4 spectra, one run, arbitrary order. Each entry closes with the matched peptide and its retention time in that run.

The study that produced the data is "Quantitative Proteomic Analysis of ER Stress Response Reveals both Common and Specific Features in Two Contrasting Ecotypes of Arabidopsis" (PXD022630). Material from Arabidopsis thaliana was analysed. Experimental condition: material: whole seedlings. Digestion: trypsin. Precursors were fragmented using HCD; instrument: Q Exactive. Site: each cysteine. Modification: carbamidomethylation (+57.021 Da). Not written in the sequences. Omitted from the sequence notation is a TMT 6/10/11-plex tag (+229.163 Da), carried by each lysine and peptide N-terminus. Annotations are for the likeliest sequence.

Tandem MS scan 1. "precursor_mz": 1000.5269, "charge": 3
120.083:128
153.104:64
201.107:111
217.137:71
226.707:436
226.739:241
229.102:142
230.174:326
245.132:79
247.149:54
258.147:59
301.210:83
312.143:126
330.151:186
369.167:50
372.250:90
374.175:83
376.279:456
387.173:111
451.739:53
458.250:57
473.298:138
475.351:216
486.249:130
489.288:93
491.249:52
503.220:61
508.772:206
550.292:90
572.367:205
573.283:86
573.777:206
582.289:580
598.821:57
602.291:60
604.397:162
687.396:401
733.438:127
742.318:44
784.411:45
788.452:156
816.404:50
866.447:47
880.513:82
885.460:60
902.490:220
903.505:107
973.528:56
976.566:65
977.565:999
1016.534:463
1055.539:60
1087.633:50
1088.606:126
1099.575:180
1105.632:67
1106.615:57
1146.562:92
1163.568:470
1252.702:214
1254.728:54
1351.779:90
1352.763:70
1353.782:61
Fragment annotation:
376.279: y1 +K
475.351: y2 +V
604.397: y3 +E
733.438: y4 +E
880.513: y5 +F
977.565: y6 +P
489.288: y6^2
1105.632: y7 +Q
1252.702: y8 +F
1351.779: y9 +V
301.210: b1 +A
372.250: b2 +A
473.298: b3 +T
572.367: b4 +V
687.396: b5 +D
788.452: b6 +T
902.490: b7 +N
1016.534: b8 +N
1163.568: b9 +M(ox)
1087.633: y7-H2O
1088.606: y7-NH3
885.460: b7-NH3
1099.575: b9-CH4SO
1146.562: b9-NH3
201.107: int(PM-CO)
217.137: int(PF-CO)
229.102: int(PM)
245.132: int(PF)
247.149: int(VF)
258.147: int(TGV)
330.151: int(TNN)
374.175: int(PFE)
387.173: int(PMTG)
486.249: int(PMTGV)
503.220: int(PFEE)
602.291: int(PFEEV)
120.083: Imm-F
230.174: tag ion
903.505: b7+i
1352.763: y9+i
1353.782: y9+2i
First choice: AATVDTNNM(ox)PMTGVVFQPFEEVK (prob. 99%)
Eluted at 41.7 min

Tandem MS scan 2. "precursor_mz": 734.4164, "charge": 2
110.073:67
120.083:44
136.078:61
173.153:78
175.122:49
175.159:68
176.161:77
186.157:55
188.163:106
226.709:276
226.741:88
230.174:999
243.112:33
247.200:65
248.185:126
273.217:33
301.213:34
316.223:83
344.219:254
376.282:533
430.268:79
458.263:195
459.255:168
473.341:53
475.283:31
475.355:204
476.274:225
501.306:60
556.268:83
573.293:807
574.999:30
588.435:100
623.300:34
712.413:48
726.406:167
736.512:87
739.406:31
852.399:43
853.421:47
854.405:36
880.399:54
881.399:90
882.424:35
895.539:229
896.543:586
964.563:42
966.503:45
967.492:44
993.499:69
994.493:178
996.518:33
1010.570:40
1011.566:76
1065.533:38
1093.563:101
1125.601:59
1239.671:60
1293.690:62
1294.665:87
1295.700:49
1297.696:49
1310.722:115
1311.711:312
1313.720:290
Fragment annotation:
376.282: y1 +K
475.355: y2 +V
588.435: y3 +L
895.539: y5 +CF
1010.570: y6 +N(deam)
344.219: b1 +N
458.263: b2 +N
573.293: b3 +N(deam)
880.399: b5 +CF
556.268: b3-NH3
316.223: a1
430.268: a2
852.399: a5
120.083: Imm-F
230.174: tag ion
First choice: NNN(deam)CFLVK (prob. 95%)
Eluted at 22.2 min

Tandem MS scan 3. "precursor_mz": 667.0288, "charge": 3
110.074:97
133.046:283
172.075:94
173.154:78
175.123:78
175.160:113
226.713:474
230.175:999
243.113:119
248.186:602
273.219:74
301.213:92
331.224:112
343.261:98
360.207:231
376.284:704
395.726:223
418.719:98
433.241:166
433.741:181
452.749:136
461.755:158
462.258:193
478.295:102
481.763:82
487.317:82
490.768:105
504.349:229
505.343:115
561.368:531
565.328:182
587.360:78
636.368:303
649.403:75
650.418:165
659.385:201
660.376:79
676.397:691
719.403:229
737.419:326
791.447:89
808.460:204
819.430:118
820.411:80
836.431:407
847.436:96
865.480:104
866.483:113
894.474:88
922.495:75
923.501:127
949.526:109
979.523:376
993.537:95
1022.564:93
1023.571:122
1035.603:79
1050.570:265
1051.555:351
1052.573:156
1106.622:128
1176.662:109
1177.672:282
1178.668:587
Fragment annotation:
376.284: y1 +K
504.349: y2 +Q
561.368: y3 +G
676.397: y4 +N(deam)
836.431: y5 +C
418.719: y5^2
949.526: y6 +L
331.224: b1 +T
478.295: b2 +F
565.328: b3 +S
636.368: b4 +A
737.419: b5 +T
808.460: b6 +A
865.480: b7 +G
922.495: b8 +G
979.523: b9 +G
1050.570: b10 +A
487.317: y2-NH3
719.403: b5-H2O
1022.564: a10
172.075: int(GGG)
243.113: int(AGGG)
133.046: Imm-C(cam)
230.175: tag ion
505.343: y2+i
866.483: b7+i
First choice: TFSATAGGGALCN(deam)GQK (prob. 99%)
Eluted at 18.4 min

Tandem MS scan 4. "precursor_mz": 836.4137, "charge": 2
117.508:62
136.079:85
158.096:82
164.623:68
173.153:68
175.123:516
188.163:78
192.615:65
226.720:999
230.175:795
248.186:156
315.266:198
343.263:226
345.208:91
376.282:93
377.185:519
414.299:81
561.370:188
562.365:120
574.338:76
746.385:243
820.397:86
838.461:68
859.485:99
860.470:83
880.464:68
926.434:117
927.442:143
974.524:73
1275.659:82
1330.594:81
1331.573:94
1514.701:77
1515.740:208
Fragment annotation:
175.123: y1 +R
377.185: y3 +SD
926.434: y8
343.263: b1 +L
414.299: b2 +A
574.338: b3 +C
746.385: b5 +GD
859.485: b6 +L
158.096: y1-NH3
315.266: a1
136.079: Imm-Y
230.175: tag ion
First choice: LACGDLTGYDSDR (prob. 99%)
Eluted at 18.5 min